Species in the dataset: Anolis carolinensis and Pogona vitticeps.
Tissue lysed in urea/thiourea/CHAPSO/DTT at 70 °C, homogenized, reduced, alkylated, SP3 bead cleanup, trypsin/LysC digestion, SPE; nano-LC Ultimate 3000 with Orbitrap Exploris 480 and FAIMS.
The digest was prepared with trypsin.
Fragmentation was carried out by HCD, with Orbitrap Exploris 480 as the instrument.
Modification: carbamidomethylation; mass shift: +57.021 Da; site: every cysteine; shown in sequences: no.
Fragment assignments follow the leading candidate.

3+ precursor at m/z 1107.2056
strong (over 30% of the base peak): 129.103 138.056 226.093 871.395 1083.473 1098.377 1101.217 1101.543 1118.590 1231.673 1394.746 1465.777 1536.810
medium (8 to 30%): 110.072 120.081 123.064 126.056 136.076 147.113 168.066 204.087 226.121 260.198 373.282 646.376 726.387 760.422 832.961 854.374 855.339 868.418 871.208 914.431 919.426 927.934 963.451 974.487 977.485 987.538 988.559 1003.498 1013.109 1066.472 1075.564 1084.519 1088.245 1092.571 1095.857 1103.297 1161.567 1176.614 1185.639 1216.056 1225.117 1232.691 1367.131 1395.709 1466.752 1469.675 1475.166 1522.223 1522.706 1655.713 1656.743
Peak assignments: 147.113 [y1+ +K], 260.198 [y2+ +L], 373.282 [y3+ +L], 646.376 [y6+ +SAD], 760.422 [y7+ +N], 987.538 [y9+ +NL], 1118.590 [y10+ +M], 1231.673 [y11+ +L], 1394.746 [y12+ +Y], 1465.777 [y13+ +A], 1536.810 [y14+ +A], 832.961 [y15++ +K], 1176.614 [y22++], 1225.117 [y23++ +P], 871.395 [b7+], 1083.473 [b9+ +PD], 1469.675 [b13+], 1655.713 [b15+ +AD], 927.934 [b17++ +KA], 963.451 [b18++ +A], 129.103 [y1-H2O+], 854.374 [b7-NH3+], 1522.706 [b14-H2O+], 919.426 [b17-NH3++], 1522.223 [b28-NH3++], 1101.217 [parent-H2O+++], 1101.543 [parent-NH3+++], 136.076 [imm. Y]
Top candidate: QREEQAEPDGTEVADKAAYLMNLNSADLLK, 90%
Modified residues: none
Chemical formula: C140H227N39O52S
Calculated monoisotopic mass: 3318.6038 Da
Bond coverage: 16 of 29